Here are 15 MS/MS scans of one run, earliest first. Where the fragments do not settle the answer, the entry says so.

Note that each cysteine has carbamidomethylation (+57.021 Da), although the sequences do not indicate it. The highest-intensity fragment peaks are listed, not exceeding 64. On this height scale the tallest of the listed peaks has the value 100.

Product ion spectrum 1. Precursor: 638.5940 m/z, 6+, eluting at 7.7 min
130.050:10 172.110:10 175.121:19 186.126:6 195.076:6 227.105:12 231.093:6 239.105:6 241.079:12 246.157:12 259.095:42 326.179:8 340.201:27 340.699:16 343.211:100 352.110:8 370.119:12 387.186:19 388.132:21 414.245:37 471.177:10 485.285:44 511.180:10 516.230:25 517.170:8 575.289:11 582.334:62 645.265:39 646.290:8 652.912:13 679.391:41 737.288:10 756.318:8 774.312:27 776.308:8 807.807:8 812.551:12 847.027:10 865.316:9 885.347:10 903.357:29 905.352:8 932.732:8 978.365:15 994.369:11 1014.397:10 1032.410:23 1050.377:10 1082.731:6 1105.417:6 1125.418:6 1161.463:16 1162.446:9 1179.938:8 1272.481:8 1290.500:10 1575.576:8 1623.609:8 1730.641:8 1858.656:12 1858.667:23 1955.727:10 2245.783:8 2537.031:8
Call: KEEEEEEEEEPETHEDHEEDEHDEEPPAAPAR (90%)
PTMs: none
Molecular formula: C155H224N42O72
Fragment matches: y1 175.121 | y2 246.157 | y3 343.211 | y3++ 172.110 | y4 414.245 | y5 485.285 | y6 582.334 | y7 679.391 | y7++ 340.201 | y22 2537.031 | b3 387.186 | b4 516.230 | b5 645.265 | b6 774.312 | b7 903.357 | b8 1032.410 | b9 1161.463 | b10 1290.500 | y3-NH3 326.179 | b6-H2O 756.318 | b7-H2O 885.347 | b8-H2O 1014.397 | b10-H2O 1272.481 | int. EP 227.105 | int. EE 259.095 | int. DEEP 471.177 | int. EDHE 511.180

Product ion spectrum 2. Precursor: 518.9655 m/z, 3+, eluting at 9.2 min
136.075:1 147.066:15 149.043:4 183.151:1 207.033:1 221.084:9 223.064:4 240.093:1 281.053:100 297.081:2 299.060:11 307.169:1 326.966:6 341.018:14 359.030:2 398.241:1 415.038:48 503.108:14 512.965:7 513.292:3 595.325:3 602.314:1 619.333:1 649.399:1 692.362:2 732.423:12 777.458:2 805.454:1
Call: EQKLNPIIQDTKK (90%)
PTMs: none
Molecular formula: C68H119N19O22
Fragment matches: y5 619.333 | y6 732.423 | y11++ 649.399 | b5++ 307.169 | y5-NH3 602.314 | b2-H2O 240.093 | b5-H2O 595.325 | b6-H2O 692.362 | b7-H2O 805.454 | p-H2O+++ 512.965 | p-NH3+++ 513.292

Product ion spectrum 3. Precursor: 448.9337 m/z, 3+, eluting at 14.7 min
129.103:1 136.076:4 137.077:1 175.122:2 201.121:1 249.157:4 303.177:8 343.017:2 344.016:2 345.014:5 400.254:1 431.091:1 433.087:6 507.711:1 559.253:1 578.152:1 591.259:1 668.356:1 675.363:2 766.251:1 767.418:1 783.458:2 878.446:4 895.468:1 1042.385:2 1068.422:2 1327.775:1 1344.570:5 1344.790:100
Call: RLFEGNALIRR (60%)
Fragment matches: y1 175.122 | y7++ 400.254 | p 1344.790

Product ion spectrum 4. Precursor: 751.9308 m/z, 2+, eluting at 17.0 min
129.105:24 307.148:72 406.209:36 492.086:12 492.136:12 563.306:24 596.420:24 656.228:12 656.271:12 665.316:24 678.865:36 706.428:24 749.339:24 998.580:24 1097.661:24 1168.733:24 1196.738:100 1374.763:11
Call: KVVLRLECVVCK (99%)
PTMs: only the fixed ones
Molecular formula: C65H119N19O17S2
Fragment matches: y2 307.148 | y3 406.209 | y5 665.316 | y11 1374.763 | b5 596.420 | b8 998.580 | b9 1097.661 | b10 1196.738 | b11++ 678.865 | a10 1168.733

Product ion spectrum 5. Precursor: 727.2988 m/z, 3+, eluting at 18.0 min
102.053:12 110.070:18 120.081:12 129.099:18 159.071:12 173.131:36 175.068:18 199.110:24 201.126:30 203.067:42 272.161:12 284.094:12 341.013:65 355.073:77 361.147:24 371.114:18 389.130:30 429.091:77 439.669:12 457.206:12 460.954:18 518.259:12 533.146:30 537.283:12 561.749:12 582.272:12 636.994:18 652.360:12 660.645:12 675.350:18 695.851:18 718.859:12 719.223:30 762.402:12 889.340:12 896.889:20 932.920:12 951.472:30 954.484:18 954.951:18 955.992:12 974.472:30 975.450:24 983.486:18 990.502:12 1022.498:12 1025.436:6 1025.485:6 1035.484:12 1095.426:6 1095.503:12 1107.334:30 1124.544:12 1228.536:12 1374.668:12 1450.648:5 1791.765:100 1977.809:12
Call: SDGEPCCDWVGDAGAGHYVK (90%)
PTMs: only the fixed ones
Molecular formula: C91H130N26O33S2
Fragment matches: y10 974.472 | y13 1374.668 | y16 1791.765 | y18 1977.809 | b2 203.067 | b4 389.130 | b9 1107.334 | b4-H2O 371.114 | a2 175.068 | int. PCCD 533.146 | imm. H 110.070

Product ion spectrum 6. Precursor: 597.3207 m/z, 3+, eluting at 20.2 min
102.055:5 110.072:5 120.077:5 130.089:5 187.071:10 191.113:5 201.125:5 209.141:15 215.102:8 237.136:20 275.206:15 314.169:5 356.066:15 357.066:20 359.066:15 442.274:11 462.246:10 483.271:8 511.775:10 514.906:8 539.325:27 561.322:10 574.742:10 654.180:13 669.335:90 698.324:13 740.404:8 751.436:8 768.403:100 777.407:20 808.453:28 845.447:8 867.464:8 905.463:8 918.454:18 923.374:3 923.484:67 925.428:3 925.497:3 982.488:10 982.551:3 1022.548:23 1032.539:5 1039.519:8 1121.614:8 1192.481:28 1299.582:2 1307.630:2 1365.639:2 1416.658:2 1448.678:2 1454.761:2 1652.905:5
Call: HVVFGEVVDGYDVVKK (99%)
PTMs: none
Molecular formula: C83H128N20O24
Fragment matches: y2 275.206 | y6 751.436 | y7 808.453 | y8 923.484 | y8++ 462.246 | y9 1022.548 | y9++ 511.775 | y10 1121.614 | y10++ 561.322 | y13 1454.761 | y14++ 777.407 | y15 1652.905 | b2 237.136 | b4 483.271 | b6 669.335 | b7 768.403 | b8 867.464 | b9 982.488 | b10 1039.519 | b13 1416.658 | y1-NH3 130.089 | y8-H2O 905.463 | b12-H2O 1299.582 | a2 209.141 | a7 740.404 | int. GE 187.071 | int. VD 215.102 | int. VVD 314.169 | imm. E 102.055 | imm. H 110.072

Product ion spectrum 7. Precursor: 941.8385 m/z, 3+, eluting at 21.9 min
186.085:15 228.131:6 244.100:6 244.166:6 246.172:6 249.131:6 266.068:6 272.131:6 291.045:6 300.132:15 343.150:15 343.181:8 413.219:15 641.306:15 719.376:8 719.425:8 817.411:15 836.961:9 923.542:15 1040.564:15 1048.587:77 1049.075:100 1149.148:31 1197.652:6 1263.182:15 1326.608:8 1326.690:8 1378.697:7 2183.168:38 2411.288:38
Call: NANIDLSPILTPAHTIRPGVATHCVR (60%)
Fragment matches: y19++ 1048.587 | y20 2183.168 | y22 2411.288 | b2 186.085 | b3 300.132 | b4 413.219 | y22-NH3++ 1197.652 | a3 272.131

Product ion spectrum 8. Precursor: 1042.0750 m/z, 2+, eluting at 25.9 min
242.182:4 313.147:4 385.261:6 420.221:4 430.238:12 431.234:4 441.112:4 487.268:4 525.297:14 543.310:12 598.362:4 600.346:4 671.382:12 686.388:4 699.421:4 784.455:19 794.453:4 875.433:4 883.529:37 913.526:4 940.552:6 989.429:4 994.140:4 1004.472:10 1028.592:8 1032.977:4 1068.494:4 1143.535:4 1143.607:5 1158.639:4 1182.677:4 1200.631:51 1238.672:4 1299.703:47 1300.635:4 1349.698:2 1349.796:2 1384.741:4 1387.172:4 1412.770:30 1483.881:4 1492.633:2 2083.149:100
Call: VSDKIQIVGDDLTVTNPLR (99%)
PTMs: none
Molecular formula: C90H155N25O31
Fragment matches: y3 385.261 | y5 600.346 | y6 699.421 | y9 1028.592 | y10 1143.607 | y11 1200.631 | y12 1299.703 | y13 1412.770 | b4 430.238 | b5 543.310 | b6 671.382 | b7 784.455 | b8 883.529 | b9 940.552 | b13 1384.741 | b5-H2O 525.297 | p 2083.149

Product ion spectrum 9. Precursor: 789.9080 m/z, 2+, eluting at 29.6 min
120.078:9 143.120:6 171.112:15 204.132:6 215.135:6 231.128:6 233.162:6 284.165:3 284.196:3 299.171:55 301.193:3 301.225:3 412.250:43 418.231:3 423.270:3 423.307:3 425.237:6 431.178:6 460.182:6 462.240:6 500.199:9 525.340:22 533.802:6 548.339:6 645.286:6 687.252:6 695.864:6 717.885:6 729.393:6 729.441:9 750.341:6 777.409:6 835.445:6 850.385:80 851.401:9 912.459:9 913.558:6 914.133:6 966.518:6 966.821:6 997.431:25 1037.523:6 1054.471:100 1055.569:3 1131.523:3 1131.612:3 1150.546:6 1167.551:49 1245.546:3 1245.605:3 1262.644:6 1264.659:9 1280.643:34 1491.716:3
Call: GLQIIGFPCNQFGK (90%)
PTMs: only the fixed ones
Molecular formula: C72H111N19O19S
Fragment matches: y2 204.132 | y7 850.385 | y9 1054.471 | y10 1167.551 | y11 1280.643 | b2 171.112 | b3 299.171 | b4 412.250 | b5 525.340 | b7 729.441 | y4-NH3 462.240 | y10-NH3 1150.546 | a2 143.120 | int. IIG 284.196 | imm. F 120.078

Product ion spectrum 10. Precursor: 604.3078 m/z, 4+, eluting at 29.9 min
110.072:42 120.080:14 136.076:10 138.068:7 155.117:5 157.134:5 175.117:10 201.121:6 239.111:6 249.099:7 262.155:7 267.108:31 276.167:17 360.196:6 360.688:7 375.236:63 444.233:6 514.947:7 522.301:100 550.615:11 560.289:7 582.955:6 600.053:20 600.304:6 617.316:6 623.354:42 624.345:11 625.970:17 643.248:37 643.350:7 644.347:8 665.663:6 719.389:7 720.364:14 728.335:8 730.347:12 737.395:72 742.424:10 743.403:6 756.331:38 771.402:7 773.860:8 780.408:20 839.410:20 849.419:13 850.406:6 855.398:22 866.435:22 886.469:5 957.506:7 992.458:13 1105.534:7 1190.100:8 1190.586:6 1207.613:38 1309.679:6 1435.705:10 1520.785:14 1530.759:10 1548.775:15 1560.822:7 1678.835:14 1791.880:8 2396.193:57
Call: HEGGFDLVHIKDSLENTFVTR (99%)
PTMs: none
Molecular formula: C107H164N30O34
Fragment matches: y1 175.117 | y2 276.167 | y3 375.236 | y4 522.301 | y5 623.354 | y6 737.395 | y7 866.435 | y11 1309.679 | y13++ 780.408 | b2 267.108 | b6 643.248 | b7 756.331 | b8 855.398 | b9 992.458 | b10 1105.534 | b11++ 617.316 | b13 1435.705 | b14 1548.775 | b15++ 839.410 | b16 1791.880 | y6-H2O 719.389 | y6-NH3 720.364 | y6-H2O++ 360.196 | y6-NH3++ 360.688 | y7-NH3 849.419 | y13-H2O++ 771.402 | b2-H2O 249.099 | b14-H2O 1530.759 | a2 239.111 | a7 728.335 | a14 1520.785 | p-NH3++++ 600.053 | p++ 1207.613 | int. SL 201.121 | imm. H 110.072 | imm. F 120.080 | p-NH3++++ M+1 600.304

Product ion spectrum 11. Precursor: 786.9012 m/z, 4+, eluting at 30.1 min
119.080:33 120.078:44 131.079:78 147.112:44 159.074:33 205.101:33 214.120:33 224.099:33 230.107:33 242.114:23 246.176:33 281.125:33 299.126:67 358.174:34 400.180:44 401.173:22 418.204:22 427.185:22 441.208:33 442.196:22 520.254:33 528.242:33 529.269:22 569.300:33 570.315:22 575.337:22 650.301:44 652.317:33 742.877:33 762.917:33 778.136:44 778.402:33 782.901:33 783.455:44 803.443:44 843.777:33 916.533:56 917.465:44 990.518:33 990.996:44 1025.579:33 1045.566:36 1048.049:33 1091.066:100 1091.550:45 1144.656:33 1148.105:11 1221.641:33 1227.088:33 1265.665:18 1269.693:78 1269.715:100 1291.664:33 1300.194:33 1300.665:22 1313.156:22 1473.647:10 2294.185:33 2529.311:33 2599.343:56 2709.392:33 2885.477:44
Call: GTTGTQASFLSLFHGDHDKVELLDETVVK (99%)
PTMs: none
Molecular formula: C139H218N36O47
Fragment matches: y1 147.112 | y5 575.337 | y7 803.443 | y8 916.533 | y9 1045.566 | y10 1144.656 | y13++ 762.917 | y16++ 917.465 | y17++ 990.996 | y19++ 1091.066 | y20 2294.185 | y23 2599.343 | y23++ 1300.194 | y26 2885.477 | b2 159.074 | y23-NH3++ 1291.664 | y24-H2O 2709.392 | b3-H2O 242.114 | b5-H2O 400.180 | b6-H2O 528.242 | int. GTQA 358.174 | imm. F 120.078

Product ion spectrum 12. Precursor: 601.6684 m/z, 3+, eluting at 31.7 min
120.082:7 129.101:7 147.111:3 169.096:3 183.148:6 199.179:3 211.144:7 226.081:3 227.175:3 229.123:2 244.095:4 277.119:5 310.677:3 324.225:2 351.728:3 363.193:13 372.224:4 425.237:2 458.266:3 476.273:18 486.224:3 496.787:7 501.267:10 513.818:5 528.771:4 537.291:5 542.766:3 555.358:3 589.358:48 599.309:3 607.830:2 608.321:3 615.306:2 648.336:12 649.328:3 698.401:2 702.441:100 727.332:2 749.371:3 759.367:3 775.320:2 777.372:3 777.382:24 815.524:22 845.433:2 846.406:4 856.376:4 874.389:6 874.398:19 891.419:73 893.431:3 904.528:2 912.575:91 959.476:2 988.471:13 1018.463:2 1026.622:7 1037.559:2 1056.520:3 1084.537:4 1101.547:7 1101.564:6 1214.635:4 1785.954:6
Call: SGKVEFENPLILLSEK (75%) or SGKVEFENPLLLLSEK (20%)
Leucine and isoleucine cannot be told apart here.
Fragment matches (first sequence): y1 147.111 | y3 363.193 | y4 476.273 | y5 589.358 | y6 702.441 | y6++ 351.728 | y7 815.524 | y8 912.575 | y9 1026.622 | y9++ 513.818 | b4 372.224 | b5 501.267 | b6 648.336 | b7 777.382 | b8 891.419 | b9 988.471 | b10 1101.564 | b11 1214.635 | b11++ 607.830 | y1-H2O 129.101 | y4-H2O 458.266 | b7-H2O 759.367 | b8-NH3 874.398 | b9-NH3++ 486.224 | b10-NH3 1084.537 | b10-NH3++ 542.766 | b11-NH3++ 599.309 | int. PL-CO 183.148 | int. LI-CO 199.179 | int. PL 211.144 | int. EN-H2O 226.081 | int. LI 227.175 | int. EN 244.095 | int. EF 277.119 | imm. F 120.082

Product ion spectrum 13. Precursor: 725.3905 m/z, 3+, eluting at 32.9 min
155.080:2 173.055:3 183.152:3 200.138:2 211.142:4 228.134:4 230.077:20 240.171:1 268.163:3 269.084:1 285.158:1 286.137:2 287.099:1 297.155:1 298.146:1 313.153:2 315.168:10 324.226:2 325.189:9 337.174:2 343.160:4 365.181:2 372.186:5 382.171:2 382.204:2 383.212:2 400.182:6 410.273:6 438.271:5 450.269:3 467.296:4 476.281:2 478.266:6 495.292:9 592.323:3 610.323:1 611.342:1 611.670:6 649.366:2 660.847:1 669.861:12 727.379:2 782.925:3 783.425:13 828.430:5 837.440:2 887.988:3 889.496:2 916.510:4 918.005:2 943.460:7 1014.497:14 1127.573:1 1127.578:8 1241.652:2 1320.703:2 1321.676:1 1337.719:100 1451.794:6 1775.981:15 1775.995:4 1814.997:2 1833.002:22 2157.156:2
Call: DGGLGPINIPLLADTNHTLSR (99%)
PTMs: none
Molecular formula: C94H156N28O31
Fragment matches: y4 476.281 | y6 727.379 | y7 828.430 | y8 943.460 | y9 1014.497 | y10 1127.578 | y12 1337.719 | y14++ 782.925 | y16++ 887.988 | y17++ 916.510 | b2 173.055 | b3 230.077 | b4 343.160 | b5 400.182 | b7 610.323 | b9 837.440 | y12-NH3 1320.703 | y12-NH3++ 660.847 | y17-NH3 1814.997 | b5-H2O 382.171 | a4 315.168 | a5 372.186 | int. GP 155.080 | int. IN-CO 200.138 | int. PI 211.142 | int. IN 228.134 | int. LGP 268.163 | int. GGLG 285.158 | int. IPL 324.226 | int. PIN 325.189 | int. PINI 438.271 | int. PLLADT 611.342

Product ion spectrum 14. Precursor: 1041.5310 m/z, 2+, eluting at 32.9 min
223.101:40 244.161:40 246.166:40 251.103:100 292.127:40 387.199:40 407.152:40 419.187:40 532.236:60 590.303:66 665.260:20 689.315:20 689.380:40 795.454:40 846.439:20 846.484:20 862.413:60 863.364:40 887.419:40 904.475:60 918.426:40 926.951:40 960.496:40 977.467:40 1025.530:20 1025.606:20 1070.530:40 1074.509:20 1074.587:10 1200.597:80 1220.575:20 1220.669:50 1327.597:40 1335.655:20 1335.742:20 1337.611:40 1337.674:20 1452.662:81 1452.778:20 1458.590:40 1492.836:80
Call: SYDQPTGLFINNEFVLPK (90%)
PTMs: none
Molecular formula: C97H144N22O29
Fragment matches: y2 244.161 | y7 846.484 | y8 960.496 | y10 1220.669 | b2 251.103

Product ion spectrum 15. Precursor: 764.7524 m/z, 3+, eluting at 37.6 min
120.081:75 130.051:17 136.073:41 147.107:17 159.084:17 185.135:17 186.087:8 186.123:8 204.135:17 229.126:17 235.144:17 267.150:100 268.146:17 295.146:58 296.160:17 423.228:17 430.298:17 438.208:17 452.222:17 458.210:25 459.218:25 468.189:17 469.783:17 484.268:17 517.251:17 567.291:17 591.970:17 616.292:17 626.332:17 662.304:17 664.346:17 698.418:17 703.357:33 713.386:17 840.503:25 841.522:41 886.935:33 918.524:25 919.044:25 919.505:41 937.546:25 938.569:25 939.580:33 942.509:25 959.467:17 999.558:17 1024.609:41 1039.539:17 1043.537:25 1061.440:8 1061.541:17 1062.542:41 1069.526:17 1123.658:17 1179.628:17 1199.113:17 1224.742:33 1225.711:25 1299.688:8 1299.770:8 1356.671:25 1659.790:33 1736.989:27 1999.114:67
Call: FFYVGGFHLTVSPPAIELLGK (90%)
PTMs: none
Molecular formula: C113H166N24O27
Fragment matches: y2 204.135 | y4 430.298 | y8 840.503 | y10 1024.609 | y11 1123.658 | y12 1224.742 | y19++ 999.558 | b2 295.146 | b3 458.210 | y2-H2O 186.123 | a2 267.150 | imm. F 120.081

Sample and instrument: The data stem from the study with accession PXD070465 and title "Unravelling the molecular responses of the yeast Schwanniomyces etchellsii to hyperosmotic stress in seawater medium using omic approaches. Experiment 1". Sample conditions: organism: Schwanniomyces etchellsii; strain: CECT 11406; material: yeast cells. Protease used: trypsin. The spectra were recorded on TripleTOF 6600+.